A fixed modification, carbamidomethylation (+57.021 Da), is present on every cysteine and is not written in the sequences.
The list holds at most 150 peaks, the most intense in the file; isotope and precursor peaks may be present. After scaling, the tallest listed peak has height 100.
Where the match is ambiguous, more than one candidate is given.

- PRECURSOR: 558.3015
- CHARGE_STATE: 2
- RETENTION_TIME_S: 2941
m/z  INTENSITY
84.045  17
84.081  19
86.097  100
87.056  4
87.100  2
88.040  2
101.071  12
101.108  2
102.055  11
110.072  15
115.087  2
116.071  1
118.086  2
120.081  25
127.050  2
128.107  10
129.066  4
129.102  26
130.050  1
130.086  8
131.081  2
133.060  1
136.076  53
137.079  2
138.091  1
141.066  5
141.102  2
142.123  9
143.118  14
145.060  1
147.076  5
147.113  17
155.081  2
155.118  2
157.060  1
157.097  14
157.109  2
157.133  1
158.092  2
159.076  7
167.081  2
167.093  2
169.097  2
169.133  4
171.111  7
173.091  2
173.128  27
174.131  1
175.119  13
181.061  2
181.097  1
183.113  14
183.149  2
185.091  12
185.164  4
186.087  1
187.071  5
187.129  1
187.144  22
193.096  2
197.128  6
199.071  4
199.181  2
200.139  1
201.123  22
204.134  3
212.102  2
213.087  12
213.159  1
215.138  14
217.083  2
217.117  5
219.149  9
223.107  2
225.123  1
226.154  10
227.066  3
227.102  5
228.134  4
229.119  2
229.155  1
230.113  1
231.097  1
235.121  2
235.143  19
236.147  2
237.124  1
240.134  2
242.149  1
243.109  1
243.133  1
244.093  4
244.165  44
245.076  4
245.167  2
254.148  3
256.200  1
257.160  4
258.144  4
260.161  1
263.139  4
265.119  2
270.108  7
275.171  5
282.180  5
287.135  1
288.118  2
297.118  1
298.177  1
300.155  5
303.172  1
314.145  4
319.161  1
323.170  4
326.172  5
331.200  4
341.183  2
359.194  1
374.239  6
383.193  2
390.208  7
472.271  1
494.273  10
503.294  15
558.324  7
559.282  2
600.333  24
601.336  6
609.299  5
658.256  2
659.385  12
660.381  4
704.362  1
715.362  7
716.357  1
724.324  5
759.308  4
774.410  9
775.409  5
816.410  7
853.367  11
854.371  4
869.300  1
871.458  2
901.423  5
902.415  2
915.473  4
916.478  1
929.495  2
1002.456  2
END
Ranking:
1. VTVTDPEVQK - 99%
Mods: none | Theoretical neutral mass: 1114.5870 Da | Share of listed intensity explained: 25% | Cleavages seen: 7 of 9 | Protein: Cntn1a (cntn1a, A4JYP8) | Protein positions: 771-780 | Organism: Danio rerio | Neutral mass: 1114.588 Da
Assigned peaks:
147.113 → y1
275.171 → y2
374.239 → y3
600.333 → y5
715.362 → y6
816.410 → y7
915.473 → y8
201.123 → b2
129.102 → y1-H2O
130.086 → y1-NH3
257.160 → y2-H2O
258.144 → y2-NH3
183.113 → b2-H2O
282.180 → b3-H2O
173.128 → a2
84.045 → E-H2O immonium
84.081 → K-NH3 immonium
88.040 → D immonium
101.071 → Q immonium
101.108 → K immonium
102.055 → E immonium
174.131 → a2 iso1
601.336 → y5 iso1
916.478 → y8 iso1

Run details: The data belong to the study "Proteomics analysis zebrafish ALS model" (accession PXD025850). Sample species: Danio rerio. Sample details: material: whole larvae; time: 6 days post fertilization. The digestion used trypsin. Which instrument? Q Exactive.